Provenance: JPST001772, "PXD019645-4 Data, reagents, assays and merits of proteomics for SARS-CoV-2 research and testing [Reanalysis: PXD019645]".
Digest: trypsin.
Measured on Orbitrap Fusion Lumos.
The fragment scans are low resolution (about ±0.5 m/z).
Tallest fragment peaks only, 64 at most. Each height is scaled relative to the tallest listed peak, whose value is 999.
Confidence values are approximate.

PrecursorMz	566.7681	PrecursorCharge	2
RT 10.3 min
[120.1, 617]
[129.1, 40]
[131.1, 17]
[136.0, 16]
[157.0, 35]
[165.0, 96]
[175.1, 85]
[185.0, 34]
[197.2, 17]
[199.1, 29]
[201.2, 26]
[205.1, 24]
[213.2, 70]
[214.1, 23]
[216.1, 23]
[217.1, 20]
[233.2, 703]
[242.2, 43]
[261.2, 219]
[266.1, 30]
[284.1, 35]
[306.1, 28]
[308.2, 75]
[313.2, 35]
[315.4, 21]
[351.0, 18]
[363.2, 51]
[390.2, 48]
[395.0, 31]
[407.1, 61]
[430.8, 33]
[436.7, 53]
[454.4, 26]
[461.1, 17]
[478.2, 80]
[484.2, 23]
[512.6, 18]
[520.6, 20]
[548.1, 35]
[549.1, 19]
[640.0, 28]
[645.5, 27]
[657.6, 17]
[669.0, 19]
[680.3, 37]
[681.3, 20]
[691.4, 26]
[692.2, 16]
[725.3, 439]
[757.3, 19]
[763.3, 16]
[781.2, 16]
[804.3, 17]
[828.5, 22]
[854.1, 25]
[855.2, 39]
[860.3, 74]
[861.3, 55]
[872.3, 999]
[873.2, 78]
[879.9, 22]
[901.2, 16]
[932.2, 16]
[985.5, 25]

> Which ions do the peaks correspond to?
- 872.3: y7
- 233.2: a2
- 725.3: y6
- 261.2: b2
- 175.1: y1
- 478.2: y4
- 873.2: y7 isotope
- 407.1: y3
- 436.7: y7++
- 363.2: y6++
- 855.2: y7-NH3
- 157.0: y1-H2O
- 306.1: y2
- 985.5: y8

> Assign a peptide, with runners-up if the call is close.
FIFC[Carbamidomethyl]SATMR
Chance of being right: 99%

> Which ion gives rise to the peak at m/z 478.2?
m/z: 478.2 | Ion: y4 | Description: the last 4 residues (ATMR), charge 1+

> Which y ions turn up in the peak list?
y1, y2, y3, y4, y6, y7 and y8.

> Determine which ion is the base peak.
What appears at m/z 872.3 is y7, namely the last 7 residues (FCSATMR), charge 1+.

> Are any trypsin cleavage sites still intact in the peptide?
It has none.